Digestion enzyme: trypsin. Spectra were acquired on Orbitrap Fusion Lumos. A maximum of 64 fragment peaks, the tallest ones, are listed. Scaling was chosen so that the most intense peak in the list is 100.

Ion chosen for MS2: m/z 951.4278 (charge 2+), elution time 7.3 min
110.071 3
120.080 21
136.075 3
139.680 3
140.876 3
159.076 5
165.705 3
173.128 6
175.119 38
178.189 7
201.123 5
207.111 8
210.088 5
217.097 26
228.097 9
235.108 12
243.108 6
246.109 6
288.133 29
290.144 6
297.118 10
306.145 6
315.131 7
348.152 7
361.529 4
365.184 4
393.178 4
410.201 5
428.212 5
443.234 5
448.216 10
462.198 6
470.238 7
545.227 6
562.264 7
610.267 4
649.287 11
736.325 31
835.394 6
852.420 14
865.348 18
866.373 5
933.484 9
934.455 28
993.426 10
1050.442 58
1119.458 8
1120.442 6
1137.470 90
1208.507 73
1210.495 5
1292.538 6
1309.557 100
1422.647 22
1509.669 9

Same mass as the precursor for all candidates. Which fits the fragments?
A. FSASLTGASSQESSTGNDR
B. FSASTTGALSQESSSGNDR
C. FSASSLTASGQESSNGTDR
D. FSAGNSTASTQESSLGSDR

Choice C, FSASSLTASGQESSNGTDR. b and y ion matches: 11 for A, 6 for B, 18 for C and 5 for D.

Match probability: 0.99
Assigned peaks: 1309.557 y(13); 1137.470 y(11); 1208.507 y(12); 1050.442 y(10); 175.119 y(1); 736.325 y(7); 288.133 b(3)-H2O; 217.097 b(2)-H2O; 1422.647 y(14); 120.080 F immonium; 865.348 y(8); 852.420 b(9); 235.108 b(2); 649.287 y(6); 297.118 int. GQE-H2O; 448.216 y(4); 993.426 y(9); 1509.669 y(15); 228.097 int. SAS-H2O; 1119.458 y(11)-H2O; 207.111 a(2); 562.264 y(5); 315.131 int. GQE; 1292.538 y(13)-NH3; 290.144 y(2); 1120.442 y(11)-NH3; 246.109 int. SAS; 462.198 b(5)-H2O; 545.227 y(5)-NH3; 173.128 int. SL-CO; 306.145 b(3); 201.123 int. SL; 159.076 int. SA; 365.184 a(4); 393.178 b(4)